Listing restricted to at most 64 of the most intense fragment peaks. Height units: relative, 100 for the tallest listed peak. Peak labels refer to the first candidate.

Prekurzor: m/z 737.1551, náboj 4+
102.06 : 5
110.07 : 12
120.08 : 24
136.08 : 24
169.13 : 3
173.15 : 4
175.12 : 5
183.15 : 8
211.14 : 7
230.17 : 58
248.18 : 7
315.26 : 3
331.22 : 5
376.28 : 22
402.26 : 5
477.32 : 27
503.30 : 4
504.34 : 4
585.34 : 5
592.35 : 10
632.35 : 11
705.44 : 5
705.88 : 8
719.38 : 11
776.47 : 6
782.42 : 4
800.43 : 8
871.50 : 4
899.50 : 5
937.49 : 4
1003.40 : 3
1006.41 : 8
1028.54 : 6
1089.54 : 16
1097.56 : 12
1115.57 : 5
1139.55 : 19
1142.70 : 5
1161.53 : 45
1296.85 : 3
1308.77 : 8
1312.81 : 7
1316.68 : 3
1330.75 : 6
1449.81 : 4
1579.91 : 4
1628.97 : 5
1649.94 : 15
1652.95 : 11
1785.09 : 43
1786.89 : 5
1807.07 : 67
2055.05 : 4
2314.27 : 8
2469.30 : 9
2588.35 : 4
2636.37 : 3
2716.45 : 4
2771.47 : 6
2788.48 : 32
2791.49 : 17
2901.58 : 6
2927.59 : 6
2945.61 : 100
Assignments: 376.28 -> y1 | 477.32 -> y2 | 592.35 -> y3 | 705.44 -> y4 | 776.47 -> y5 | 1142.70 -> y9 | 1785.09 -> y14 | 2314.27 -> y19 | 331.22 -> b1 | 402.26 -> b2 | 503.30 -> b3 | 632.35 -> b4 | 719.38 -> b5 | 937.49 -> b7 | 1161.53 -> b9 | 2469.30 -> b21 | 1786.89 -> b14-NH3 | 2945.61 -> precursor | 102.06 -> Imm-E | 120.08 -> Imm-F | 136.08 -> Imm-Y | 230.17 -> tag ion
Top hit: (+229.16)-TATESFASDPILYRPVAVALDTK(+229.16) plus a sodium ion in place of a proton (+21.982 Da), site not determined 90%

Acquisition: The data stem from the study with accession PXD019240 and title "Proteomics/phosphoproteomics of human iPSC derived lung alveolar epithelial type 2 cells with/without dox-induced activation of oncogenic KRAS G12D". Taxon: Homo sapiens. Conditions of this sample: strain: iPSC line with NKX2-1 GFP and SFTPC tdTomato reporters; material: iPSC-derived alveolar epithelial type 2 cells; genotype: doxycycline-inducible KRAS G12D in AAVS1; extract: whole proteome; tmt mix: doxycycline vs vehicle. Digestion protease: trypsin. Instrument = Q Exactive HF-X. Charge deconvolution was applied to those fragments whose charge was readable.